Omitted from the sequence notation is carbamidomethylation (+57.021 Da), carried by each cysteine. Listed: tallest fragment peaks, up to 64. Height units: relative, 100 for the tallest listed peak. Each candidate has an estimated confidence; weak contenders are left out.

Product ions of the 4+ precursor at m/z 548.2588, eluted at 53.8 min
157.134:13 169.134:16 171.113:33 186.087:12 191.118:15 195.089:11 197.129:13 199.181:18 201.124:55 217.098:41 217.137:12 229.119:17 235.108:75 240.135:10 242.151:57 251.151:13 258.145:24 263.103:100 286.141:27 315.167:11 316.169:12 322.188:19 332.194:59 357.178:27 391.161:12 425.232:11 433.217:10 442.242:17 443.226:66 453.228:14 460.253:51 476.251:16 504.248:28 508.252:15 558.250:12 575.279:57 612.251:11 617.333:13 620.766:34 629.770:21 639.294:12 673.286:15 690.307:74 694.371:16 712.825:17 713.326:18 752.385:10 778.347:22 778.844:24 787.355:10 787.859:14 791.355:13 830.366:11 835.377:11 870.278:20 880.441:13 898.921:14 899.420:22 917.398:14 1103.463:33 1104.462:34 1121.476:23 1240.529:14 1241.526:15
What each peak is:
263.10: b(2)
235.11: a(2)
690.31: y(6)
443.23: y(4)-NH3
332.19: y(3)
242.15: internal LGA
575.28: y(5)
201.12: internal DL-CO
460.25: y(4)
620.77: y(12)-H2O++
1104.46: y(11)-H2O 13C
1103.46: y(11)-H2O
171.11: internal LG
504.25: b(5)
286.14: internal DLG
357.18: internal DLGA
258.15: y(2)-NH3
778.84: y(15)-NH3++
1121.48: y(11)
899.42: y(18)-H2O++ 13C
778.35: y(15)-H2O++
629.77: y(12)++
322.19: internal ALH
713.33: y(14)-H2O++ 13C
442.24: y(4)-H2O
229.12: internal DL
712.83: y(14)-H2O++
476.25: a(5)
1241.53: y(12)-H2O 13C
673.29: y(6)-NH3
453.23: internal MALH
898.92: y(18)-H2O++
1240.53: y(12)-H2O
917.40: y(9)-H2O
787.86: y(15)++ 13C
251.15: internal LH
791.36: y(7)
617.33: b(6)
316.17: internal ALM
558.25: y(5)-NH3
186.09: internal QG
315.17: y(3)-NH3
835.38: y(16)-NH3++
830.37: y(8)-H2O
195.09: internal HG
787.36: y(15)++
Proposed peptides:
  FDLGALMALHGESGTDDQGQK - 0.99
Mods: none
Chemical formula: C92H144N26O34S
Calculated mass: 2189.0059 Da
Precursor mass error: +0.1 ppm
Backbone bonds with an ion: 10 of 20
Source protein: Small ribosomal subunit protein eS1 (RPS1, A0A2H3HJP7)
Location: 223-243
Organism: Gibberella zeae
Precursor neutral mass: 2189.006 Da
Order not shown by the fragments: F1-D2, L3-A5, M7-L9, G11-G14, G19-K21

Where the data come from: Sampled organism(s): Fusarium graminearum. Conditions of this sample: extract: stress granule-enriched fraction. Enzyme used for proteolysis: trypsin. For these measurements the instrument was Q Exactive.